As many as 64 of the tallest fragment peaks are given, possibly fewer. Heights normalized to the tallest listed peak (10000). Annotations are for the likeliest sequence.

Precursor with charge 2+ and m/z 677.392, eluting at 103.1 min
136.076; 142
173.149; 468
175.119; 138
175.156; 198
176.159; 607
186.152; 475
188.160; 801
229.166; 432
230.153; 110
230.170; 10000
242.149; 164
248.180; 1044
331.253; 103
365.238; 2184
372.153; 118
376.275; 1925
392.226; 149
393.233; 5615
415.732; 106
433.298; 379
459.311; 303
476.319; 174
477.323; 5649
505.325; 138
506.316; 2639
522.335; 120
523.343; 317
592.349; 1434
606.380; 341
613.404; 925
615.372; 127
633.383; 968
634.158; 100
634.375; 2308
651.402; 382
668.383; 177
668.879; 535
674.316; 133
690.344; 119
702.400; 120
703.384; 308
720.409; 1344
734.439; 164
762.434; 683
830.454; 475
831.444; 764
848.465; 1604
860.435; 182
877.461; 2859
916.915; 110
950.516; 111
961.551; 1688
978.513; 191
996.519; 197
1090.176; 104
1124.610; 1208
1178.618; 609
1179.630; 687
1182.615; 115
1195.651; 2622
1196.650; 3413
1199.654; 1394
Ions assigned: immonium Y 136.076 | intact tag 230.170 | int(IQ) 242.149 | a1 365.238 | int(QQD) 372.153 | y1 376.275 | b1 393.233 | y5-H2O^2 415.732 | y2-H2O 459.311 | y2 477.323 | b2 506.316 | y3 592.349 | a3 606.380 | b3 634.375 | parent-H2O^2 668.383 | parent-NH3^2 668.879 | y4-H2O 702.400 | y4-NH3 703.384 | y4 720.409 | a4 734.439 | b4 762.434 | y5-H2O 830.454 | y5-NH3 831.444 | y5 848.465 | b5-NH3 860.435 | b5 877.461 | a6 950.516 | y6 961.551 | b6 978.513
Best match: [+229.1629]-YIQQDTK[+229.1629] [0.99]
Molecular formula: C55[13C]8H102N12[15N]2O18 | Theoretical neutral mass: 1352.7706 Da | Matched intensity: 70% | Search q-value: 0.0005 | Observed mass: 1352.769 Da

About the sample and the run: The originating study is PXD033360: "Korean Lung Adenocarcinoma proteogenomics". The sample was taken from Homo sapiens. Digestion was done with trypsin. Fragmentation: HCD; instrument: Q Exactive.